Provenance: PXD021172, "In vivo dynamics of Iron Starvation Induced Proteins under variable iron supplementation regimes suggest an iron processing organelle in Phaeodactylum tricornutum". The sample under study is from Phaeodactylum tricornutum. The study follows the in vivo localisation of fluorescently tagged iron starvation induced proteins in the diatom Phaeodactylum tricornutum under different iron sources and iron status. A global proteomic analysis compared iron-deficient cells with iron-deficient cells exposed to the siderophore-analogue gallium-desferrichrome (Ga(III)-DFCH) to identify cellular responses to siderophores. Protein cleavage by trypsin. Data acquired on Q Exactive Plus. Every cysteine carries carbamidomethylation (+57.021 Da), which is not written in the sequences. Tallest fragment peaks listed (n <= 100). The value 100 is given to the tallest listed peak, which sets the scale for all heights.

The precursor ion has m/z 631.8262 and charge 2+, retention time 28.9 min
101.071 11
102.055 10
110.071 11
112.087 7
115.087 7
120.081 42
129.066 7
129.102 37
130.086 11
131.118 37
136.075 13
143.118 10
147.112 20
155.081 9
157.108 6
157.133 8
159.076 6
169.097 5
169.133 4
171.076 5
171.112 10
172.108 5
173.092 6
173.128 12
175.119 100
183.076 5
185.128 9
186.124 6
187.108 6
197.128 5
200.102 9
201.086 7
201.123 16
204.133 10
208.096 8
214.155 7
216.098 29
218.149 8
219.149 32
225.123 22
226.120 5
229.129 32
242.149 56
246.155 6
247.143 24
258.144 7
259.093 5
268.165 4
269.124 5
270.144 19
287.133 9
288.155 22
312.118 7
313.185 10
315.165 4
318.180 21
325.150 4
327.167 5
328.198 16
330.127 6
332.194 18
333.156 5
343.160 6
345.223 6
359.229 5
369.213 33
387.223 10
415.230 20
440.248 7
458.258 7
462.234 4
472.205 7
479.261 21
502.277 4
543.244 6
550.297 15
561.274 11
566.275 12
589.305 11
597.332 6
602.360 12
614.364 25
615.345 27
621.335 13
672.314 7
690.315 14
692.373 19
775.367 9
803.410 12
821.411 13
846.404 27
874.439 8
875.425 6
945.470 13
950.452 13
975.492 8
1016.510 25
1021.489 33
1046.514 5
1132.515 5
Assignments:
147.112 → y1
218.149 → y2
332.194 → y3
479.261 → y4
550.297 → y5
621.335 → y6
692.373 → y7
821.411 → y8
950.452 → y9
1021.489 → y10
242.149 → b2
313.185 → b3
129.102 → y1-H2O
130.086 → y1-NH3
201.123 → y2-NH3
315.165 → y3-NH3
462.234 → y4-NH3
803.410 → y8-H2O
1132.515 → y11-NH3
566.275 → y11-H2O^2
225.123 → b2-NH3
214.155 → a2
312.118 → AEE-H2O internal
330.127 → AEE internal
333.156 → AFN internal
343.160 → EAAA internal
101.071 → Q immonium
102.055 → E immonium
120.081 → F immonium
Shortlist: {"IQAEEAAAFNAK": 0.90}
PTMs: none
Monoisotopic mass: 1261.6303 Da
Error: +6.0 ppm
Backbone bonds with an ion: 10 of 11
Taxon: Phaeodactylum tricornutum
Precursor neutral mass: 1261.638 Da
Stretches of unproven order: I1-Q2